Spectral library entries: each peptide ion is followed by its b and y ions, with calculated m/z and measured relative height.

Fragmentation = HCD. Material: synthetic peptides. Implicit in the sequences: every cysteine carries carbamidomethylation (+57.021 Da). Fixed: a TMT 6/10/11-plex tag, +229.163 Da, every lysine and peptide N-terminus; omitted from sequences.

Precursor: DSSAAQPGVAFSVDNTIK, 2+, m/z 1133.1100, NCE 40
345.197; 44% [b1]
376.276; 91% [y1]
432.229; 25% [b2]
489.360; 27% [y2]
519.261; 56% [b3]
590.298; 100% [b4]
590.407; 14% [y3]
661.335; 91% [b5]
704.450; 36% [y4]
789.394; 99% [b6]
819.477; 17% [y5]
918.546; 10% [y6]
943.468; 20% [b8]
1005.578; 11% [y7]
1042.537; 12% [b9]
1113.574; 8% [b10]
1152.646; 9% [y8]
1223.683; 13% [y9]
1260.642; 5% [b11]
1476.826; 15% [y12]

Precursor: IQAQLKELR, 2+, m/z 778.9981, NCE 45
175.119; 100% [y1]
288.203; 52% [y2]
343.254; 81% [b1]
417.246; 7% [y3]
471.313; 49% [b2]
542.350; 30% [b3]
635.400; 4% [b7^2+]
670.409; 56% [b4]
691.942; 3% [b8^2+]
774.503; 5% [y4]
783.493; 22% [b5]
887.588; 9% [y5]
1086.683; 21% [y7]
1214.742; 22% [y8]

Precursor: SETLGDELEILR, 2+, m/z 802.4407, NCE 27
175.119; 58% [y1]
288.203; 14% [y2]
317.202; 19% [b1]
401.287; 42% [y3]
446.245; 41% [b2]
547.292; 17% [b3]
643.414; 25% [y5]
660.377; 25% [b4]
717.398; 5% [b5]
772.456; 100% [y6]
832.425; 90% [b6]
961.468; 29% [b7]
1057.589; 8% [y9]
1074.552; 7% [b8]
1203.594; 24% [b9]
1287.679; 7% [y11]
1316.678; 8% [b10]
1429.762; 12% [b11]

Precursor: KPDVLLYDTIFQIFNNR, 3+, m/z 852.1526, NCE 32
175.119; 4% [y1]
294.218; 9% [b1^2+]
400.258; 91% [b3^2+]
403.205; 9% [y3]
449.792; 26% [b4^2+]
506.334; 74% [b5^2+]
550.273; 26% [y4]
562.876; 100% [b6^2+]
587.428; 13% [b1]
644.407; 39% [b7^2+]
663.357; 26% [y5]
701.921; 87% [b8^2+]
752.445; 65% [b9^2+]
791.416; 30% [y6]
799.508; 9% [b3]
808.987; 30% [b10^2+]
882.521; 17% [b11^2+]
898.576; 4% [b4]
938.484; 78% [y7]
946.550; 17% [b12^2+]
1003.092; 9% [b13^2+]
1011.660; 9% [b5]
1051.568; 22% [y8]
1124.744; 9% [b6]
1152.616; 30% [y9]
1267.643; 30% [y10]
1430.706; 26% [y11]
1543.790; 9% [y12]
1755.943; 9% [y14]

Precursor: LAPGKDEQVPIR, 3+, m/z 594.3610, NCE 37
175.119; 63% [y1]
288.203; 3% [y2]
343.254; 54% [b1]
385.256; 26% [y3]
414.291; 57% [b2]
463.315; 11% [b5^2+]
484.324; 7% [y4]
520.829; 64% [b6^2+]
585.350; 40% [b7^2+]
607.359; 4% [y8^2+]
612.383; 23% [y5]
635.869; 19% [y9^2+]
649.379; 96% [b8^2+]
684.396; 100% [y10^2+]
698.914; 61% [b9^2+]
719.914; 67% [y11^2+]
741.425; 51% [y6]
747.440; 7% [b10^2+]
803.982; 26% [b11^2+]
856.452; 9% [y7]
1270.732; 3% [y9]
1367.784; 4% [y10]

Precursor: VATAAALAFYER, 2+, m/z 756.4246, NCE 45
175.119; 100% [y1]
304.162; 11% [y2]
329.239; 64% [b1]
400.276; 31% [b2]
467.225; 5% [y3]
501.323; 21% [b3]
572.361; 28% [b4]
614.293; 5% [y4]
643.398; 41% [b5]
685.330; 4% [y5]
714.435; 46% [b6]
798.414; 2% [y6]
827.519; 10% [b7]
869.452; 2% [y7]
898.556; 5% [b8]
940.489; 2% [y8]
1011.526; 3% [y9]
1112.573; 1% [y10]
1183.611; 2% [y11]

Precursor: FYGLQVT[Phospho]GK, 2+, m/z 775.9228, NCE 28
376.276; 12% [y1]
377.239; 37% [b1]
433.297; 100% [y2]
540.302; 22% [b2]
597.323; 12% [b3]
614.311; 4% [y3]
710.407; 26% [b4]
838.466; 27% [b5]
937.534; 15% [b6]
1011.544; 4% [y7]
1174.607; 4% [y8]

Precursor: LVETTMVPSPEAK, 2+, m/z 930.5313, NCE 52
343.254; 100% [b1]
376.276; 15% [y1]
442.323; 44% [b2]
447.313; 15% [y2]
571.365; 53% [b3]
576.355; 3% [y3]
672.413; 27% [b4]
673.408; 13% [y4]
760.440; 2% [y5]
773.461; 11% [b5]
857.493; 1% [y6]
904.501; 1% [b6]

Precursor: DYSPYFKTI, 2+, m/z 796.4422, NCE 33
345.197; 89% [b1]
499.300; 4% [y6^2+]
508.260; 58% [b2]
590.407; 34% [y3]
595.292; 100% [b3]
680.371; 99% [b7^2+]
692.345; 2% [b4]
730.895; 71% [b8^2+]
737.476; 29% [y4]
855.409; 26% [b5]
900.539; 8% [y5]
997.592; 84% [y6]
1002.477; 20% [b6]
1084.624; 36% [y7]
1247.687; 32% [y8]